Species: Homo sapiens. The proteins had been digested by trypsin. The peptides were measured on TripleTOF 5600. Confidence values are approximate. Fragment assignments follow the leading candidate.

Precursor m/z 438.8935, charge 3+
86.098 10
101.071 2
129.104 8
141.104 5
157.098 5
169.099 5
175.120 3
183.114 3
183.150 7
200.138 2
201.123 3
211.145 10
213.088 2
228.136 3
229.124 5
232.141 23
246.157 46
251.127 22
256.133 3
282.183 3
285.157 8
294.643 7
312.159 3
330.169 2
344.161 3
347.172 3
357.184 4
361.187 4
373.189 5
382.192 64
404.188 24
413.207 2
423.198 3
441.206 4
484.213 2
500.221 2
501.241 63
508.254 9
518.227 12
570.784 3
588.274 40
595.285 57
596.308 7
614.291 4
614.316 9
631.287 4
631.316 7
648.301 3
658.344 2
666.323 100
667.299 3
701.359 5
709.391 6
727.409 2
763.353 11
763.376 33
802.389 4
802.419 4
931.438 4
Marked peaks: L/I immonium (86.098); Q immonium (101.071); a2 (129.104); b2 (157.098); y1 (175.120); y2 (232.141); y5^2+ (251.127); b3 (285.157); y6^2+ (294.643); internal VET-18 (312.159); internal VET (330.169); y3 (347.172); y4 (404.188); y5-17 (484.213); y5 (501.241); y11-18^2+ (570.784); y6 (588.274); b6-18 (596.308); b6 (614.316); y7 (701.359); b7-18 (709.391); b7 (727.409); y8 (802.419); y9 (931.438)
Putative peptide: GVQVETISPGDGR, 0.99
Calculated monoisotopic mass: 1313.6575 Da
Matched intensity: 38%
Backbone bonds with an ion: 11 of 12
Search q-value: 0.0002
Organism: Homo sapiens
Measured neutral mass: 1313.659 Da
Stretches of unproven order: G1-V2